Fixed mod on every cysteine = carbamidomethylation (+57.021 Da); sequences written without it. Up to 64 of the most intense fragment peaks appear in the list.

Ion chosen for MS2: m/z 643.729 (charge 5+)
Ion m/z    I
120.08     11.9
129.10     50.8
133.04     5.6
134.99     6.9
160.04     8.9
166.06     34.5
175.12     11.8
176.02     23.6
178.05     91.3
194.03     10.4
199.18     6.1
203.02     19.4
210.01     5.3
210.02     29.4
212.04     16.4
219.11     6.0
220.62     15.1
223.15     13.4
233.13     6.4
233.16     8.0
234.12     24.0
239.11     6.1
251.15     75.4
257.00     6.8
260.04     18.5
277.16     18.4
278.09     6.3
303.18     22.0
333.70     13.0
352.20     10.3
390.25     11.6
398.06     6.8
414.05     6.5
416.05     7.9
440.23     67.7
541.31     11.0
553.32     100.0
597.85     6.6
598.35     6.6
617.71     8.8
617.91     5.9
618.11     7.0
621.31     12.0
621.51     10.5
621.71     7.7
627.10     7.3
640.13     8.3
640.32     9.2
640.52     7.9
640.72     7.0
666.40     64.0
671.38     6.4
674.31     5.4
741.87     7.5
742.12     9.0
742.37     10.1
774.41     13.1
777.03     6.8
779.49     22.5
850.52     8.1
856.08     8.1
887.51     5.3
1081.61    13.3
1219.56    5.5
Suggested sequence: IHTGLKPYECEECGKAFIGSSALIIHQR 90%
Elemental formula: C141H224N40O42S2
Explained intensity: 52%
Bonds covered: 12 of 27
Species: Mus musculus
Neutral mass: 3213.609 Da
Order not fixed by the main ion series: I1-H2, G4-A16, G19-S21
Labelled peaks: y4 (553.32); b2 (251.15); y3 (440.23); y5 (666.40); y6 (779.49); y2 (303.18); y4++ (277.16); y3++ (220.62); a2 (223.15); y10 (1081.61); y5++ (333.70); imm(F) (120.08); y1 (175.12); y6++ (390.25); y10++ (541.31); b3 (352.20); p-NH3^5 (640.32); p-H2O^5 (640.13); y7 (850.52); p-NH3^5 13C (640.52); p-NH3^5 13C2 (640.72); y11++ 13C (598.35); y11++ (597.85); y12++ (671.38); internal-HT (239.11); internal-AF (219.11); imm(C(cam)) (133.04); b17+++ (674.31)

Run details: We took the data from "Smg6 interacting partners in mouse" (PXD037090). The origin of the sample is Mus musculus. Experimental condition: material: testis lysate; treatment: immunoprecipitation with anti-SMG6. Peptides were produced with trypsin as the protease. Instrument: LTQ Orbitrap Elite (fragmentation by HCD).